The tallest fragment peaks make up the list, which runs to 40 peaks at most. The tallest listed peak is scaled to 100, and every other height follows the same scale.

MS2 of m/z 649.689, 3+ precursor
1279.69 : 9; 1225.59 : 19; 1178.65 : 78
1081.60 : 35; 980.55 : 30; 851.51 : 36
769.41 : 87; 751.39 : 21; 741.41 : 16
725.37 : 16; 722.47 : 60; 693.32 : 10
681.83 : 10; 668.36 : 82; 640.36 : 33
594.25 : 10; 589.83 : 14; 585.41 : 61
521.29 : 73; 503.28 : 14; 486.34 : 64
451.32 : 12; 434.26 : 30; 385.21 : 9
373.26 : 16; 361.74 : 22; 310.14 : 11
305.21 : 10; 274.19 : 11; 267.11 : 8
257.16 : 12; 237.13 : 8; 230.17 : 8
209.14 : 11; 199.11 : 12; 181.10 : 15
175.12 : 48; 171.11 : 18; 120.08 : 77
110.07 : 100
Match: [TMTpro]-ESFTPTEEHVLVVR
Confidence in the match: very high, 99%
Modifications: a TMTpro tag on the N-terminus
Chemical formula: C81[13C]7H140N20[15N]2O27
Calculated monoisotopic mass: 1946.0434 Da
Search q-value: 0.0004
From protein: Sphingomyelin phosphodiesterase 4 (SMPD4, Q9NXE4)
Location: 357-370
Measured neutral mass: 1946.045 Da
Residues the ladder does not order: none
Peak identities:
1279.69 : 9 [y11]; 1225.59 : 19 [b8]; 1178.65 : 78 [y10]
1081.60 : 35 [y9]; 980.55 : 30 [y8]; 851.51 : 36 [y7]
769.41 : 87 [b4]; 751.39 : 21 [b4-H2O]; 741.41 : 16 [a4]
725.37 : 16 [?]; 722.47 : 60 [y6]; 693.32 : 10 [PTEEHV internal]
681.83 : 10 [b9++]; 668.36 : 82 [b3]; 640.36 : 33 [?]
594.25 : 10 [PTEEH internal]; 589.83 : 14 [y10++]; 585.41 : 61 [y5]
521.29 : 73 [b2]; 503.28 : 14 [b2-H2O]; 486.34 : 64 [y4]
451.32 : 12 [?]; 434.26 : 30 [b1]; 385.21 : 9 [?]
373.26 : 16 [y3]; 361.74 : 22 [y6++]; 310.14 : 11 [?]
305.21 : 10 [whole tag]; 274.19 : 11 [y2]; 267.11 : 8 [EH internal]
257.16 : 12 [y2-NH3]; 237.13 : 8 [HV internal]; 230.17 : 8 [?]
209.14 : 11 [HV-CO internal]; 199.11 : 12 [TP internal]; 181.10 : 15 [TP-H2O internal]
175.12 : 48 [y1]; 171.11 : 18 [TP-CO internal]; 120.08 : 77 [F immonium]
110.07 : 100 [H immonium]

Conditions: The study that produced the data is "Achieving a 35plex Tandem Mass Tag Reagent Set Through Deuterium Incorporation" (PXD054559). The sample was taken from Homo sapiens. Experimental condition: material: cells. Proteins were digested with trypsin. Peptide fragmentation: HCD.